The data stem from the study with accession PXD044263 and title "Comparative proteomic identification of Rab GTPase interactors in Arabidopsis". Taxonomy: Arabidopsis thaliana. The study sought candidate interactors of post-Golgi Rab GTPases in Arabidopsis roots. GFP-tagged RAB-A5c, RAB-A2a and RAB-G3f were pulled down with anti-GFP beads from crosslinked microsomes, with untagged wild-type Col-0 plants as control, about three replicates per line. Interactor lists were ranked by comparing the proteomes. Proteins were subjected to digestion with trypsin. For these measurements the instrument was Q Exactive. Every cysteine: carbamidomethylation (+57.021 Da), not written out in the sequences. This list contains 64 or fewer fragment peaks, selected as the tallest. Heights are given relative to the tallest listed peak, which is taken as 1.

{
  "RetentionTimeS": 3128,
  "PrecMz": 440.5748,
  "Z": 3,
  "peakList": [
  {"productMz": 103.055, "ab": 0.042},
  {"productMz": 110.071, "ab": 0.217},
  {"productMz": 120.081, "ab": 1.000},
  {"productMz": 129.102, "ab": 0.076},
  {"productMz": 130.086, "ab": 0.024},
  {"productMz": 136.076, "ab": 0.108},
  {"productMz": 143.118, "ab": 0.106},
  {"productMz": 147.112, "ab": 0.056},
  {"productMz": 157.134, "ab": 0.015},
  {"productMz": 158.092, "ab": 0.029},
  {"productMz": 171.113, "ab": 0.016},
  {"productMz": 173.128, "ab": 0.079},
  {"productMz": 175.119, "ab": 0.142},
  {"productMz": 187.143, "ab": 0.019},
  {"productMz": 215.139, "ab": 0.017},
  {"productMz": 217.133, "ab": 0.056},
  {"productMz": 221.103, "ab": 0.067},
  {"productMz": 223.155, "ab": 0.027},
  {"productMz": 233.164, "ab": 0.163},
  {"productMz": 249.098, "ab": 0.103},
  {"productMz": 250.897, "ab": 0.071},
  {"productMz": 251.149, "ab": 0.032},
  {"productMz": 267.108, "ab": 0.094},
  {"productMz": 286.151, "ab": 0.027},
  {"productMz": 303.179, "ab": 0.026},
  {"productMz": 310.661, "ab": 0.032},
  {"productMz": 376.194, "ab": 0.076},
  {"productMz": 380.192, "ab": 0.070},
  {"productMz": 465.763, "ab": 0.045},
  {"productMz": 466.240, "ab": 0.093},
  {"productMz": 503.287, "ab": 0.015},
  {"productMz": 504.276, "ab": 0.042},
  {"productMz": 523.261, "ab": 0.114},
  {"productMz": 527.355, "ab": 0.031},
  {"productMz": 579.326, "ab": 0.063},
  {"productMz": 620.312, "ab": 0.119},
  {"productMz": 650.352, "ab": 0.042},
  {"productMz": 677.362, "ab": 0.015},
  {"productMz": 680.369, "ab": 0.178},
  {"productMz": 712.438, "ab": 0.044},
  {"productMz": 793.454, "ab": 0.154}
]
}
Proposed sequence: FIEHLTLYQR (confident, 99%)
Modified residues: none
Calculated monoisotopic mass: 1318.7034 Da
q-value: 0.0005
Fragment ions: imm H = 110.071; imm F = 120.081; imm Y = 136.076; y1-NH3+ = 158.092; y1+ = 175.119; int LT-CO = 187.143; int LT = 215.139; int HL-CO = 223.155; a2+ = 233.164; int EH-H2O = 249.098; int HL = 251.149; int EH = 267.108; y2-NH3+ = 286.151; y2+ = 303.179; int IEH = 380.192; y7++ = 465.763; y3+ = 466.240; y4+ = 579.326; y5+ = 680.369; y6+ = 793.454